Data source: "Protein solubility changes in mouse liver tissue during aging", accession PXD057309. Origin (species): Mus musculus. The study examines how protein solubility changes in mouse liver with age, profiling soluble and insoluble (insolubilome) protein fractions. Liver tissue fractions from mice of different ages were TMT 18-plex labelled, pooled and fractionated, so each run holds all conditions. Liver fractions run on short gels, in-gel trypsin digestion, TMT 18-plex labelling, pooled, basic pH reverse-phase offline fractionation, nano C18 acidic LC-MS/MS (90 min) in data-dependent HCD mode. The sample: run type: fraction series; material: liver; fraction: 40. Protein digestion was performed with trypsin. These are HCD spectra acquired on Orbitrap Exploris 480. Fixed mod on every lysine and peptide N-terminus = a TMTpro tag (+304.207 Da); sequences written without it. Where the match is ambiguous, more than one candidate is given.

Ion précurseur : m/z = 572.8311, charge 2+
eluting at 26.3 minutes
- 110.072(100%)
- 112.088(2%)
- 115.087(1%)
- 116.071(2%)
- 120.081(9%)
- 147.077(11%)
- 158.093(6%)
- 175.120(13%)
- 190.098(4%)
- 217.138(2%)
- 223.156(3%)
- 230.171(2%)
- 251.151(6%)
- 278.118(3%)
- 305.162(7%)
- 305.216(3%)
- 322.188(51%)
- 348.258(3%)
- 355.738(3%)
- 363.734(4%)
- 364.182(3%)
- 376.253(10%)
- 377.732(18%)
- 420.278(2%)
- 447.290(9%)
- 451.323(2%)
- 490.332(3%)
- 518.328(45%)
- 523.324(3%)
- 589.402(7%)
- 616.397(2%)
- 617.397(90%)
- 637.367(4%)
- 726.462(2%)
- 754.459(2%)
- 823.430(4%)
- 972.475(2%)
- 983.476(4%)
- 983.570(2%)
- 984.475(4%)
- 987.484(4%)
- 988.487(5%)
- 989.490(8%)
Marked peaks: y1 +Q 147.08, y2 +M 278.12, b1 +A 376.25, b2 +A 447.29, b3 +A 518.33, b4 +V 617.40, b5 +H 754.46, b5^2+ 377.73, a1 348.26, a3 490.33, a4 589.40, a5 726.46, int HL-CO 223.16, int HL 251.15, H immonium 110.07, tag ion 305.22
Candidate: AAAVHLMQ
Posterior probability: 98%
Calculated mass: 1143.6395 Da
Explained intensity: 67%
Organism: Mus musculus